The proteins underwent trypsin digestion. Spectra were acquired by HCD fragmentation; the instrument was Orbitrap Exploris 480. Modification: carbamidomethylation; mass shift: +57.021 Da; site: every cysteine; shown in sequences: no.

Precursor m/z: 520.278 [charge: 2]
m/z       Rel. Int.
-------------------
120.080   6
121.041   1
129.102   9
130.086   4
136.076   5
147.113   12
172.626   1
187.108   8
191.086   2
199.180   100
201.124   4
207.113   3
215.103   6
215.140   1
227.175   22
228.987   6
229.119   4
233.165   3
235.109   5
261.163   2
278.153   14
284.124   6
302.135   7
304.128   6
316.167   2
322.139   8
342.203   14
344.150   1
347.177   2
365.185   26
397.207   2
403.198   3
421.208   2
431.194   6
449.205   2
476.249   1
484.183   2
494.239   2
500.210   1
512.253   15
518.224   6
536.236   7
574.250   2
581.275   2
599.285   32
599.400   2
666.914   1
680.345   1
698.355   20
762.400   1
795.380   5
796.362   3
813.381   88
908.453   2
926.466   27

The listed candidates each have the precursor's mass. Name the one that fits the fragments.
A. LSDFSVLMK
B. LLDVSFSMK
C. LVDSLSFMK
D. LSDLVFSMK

B, namely LLDVSFSMK. The number of matched b and y ions is 5 for A, 11 for B, 5 for C and 7 for D.

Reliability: 0.99
Interpreted peaks:
y1 147.113
y2 278.153
y3 365.185
y4 512.253
y5 599.285
y6 698.355
y7 813.381
y8 926.466
b2 227.175
b3 342.203
b7 762.400
y1-H2O 129.102
y1-NH3 130.086
y3-H2O 347.177
y4-H2O 494.239
y5-H2O 581.275
y6-H2O 680.345
y7-NH3 796.362
y8-H2O 908.453
a2 199.180
int VS 187.108
int LD-CO 201.124
int SF-CO 207.113
int DV 215.103
int LD 229.119
int SF 235.109
int DVS-H2O 284.124
int DVS 302.135
int SFS-H2O 304.128
int SFS 322.139
int VSFS 421.208
int DVSF 449.205
Imm-F 120.080